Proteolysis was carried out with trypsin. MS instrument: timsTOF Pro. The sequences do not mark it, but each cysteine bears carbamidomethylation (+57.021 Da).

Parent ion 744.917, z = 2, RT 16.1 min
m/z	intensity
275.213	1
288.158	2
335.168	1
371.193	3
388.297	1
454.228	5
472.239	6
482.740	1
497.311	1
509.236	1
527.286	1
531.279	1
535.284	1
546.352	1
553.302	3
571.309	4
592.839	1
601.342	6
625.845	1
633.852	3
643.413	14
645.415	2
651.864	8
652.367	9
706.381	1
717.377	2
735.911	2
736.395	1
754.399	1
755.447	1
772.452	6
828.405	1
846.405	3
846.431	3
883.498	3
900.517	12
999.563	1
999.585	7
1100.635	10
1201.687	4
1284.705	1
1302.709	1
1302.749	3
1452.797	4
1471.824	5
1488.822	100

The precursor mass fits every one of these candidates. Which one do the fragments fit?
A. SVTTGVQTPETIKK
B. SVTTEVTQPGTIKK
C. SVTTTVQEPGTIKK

Chosen: C (SVTTTVQEPGTIKK).

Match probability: 99%
Peak assignments: 275.213 -> y2, 288.158 -> b3, 371.193 -> b4-H2O, 388.297 -> y3, 454.228 -> int(VQEP), 472.239 -> b5-H2O, 497.311 -> int(PGTIK), 546.352 -> y5, 571.309 -> b6-H2O, 592.839 -> y11-NH3++, 601.342 -> y11++, 643.413 -> y6, 651.864 -> y12++, 652.367 -> y12++ isotope, 717.377 -> b7, 735.911 -> precursor-H2O++, 736.395 -> precursor-NH3++, 772.452 -> y7, 828.405 -> b8-H2O, 846.431 -> b8, 883.498 -> y8-NH3, 900.517 -> y8, 999.585 -> y9, 1100.635 -> y10, 1201.687 -> y11, 1284.705 -> y12-H2O, 1302.709 -> y12, 1488.822 -> precursor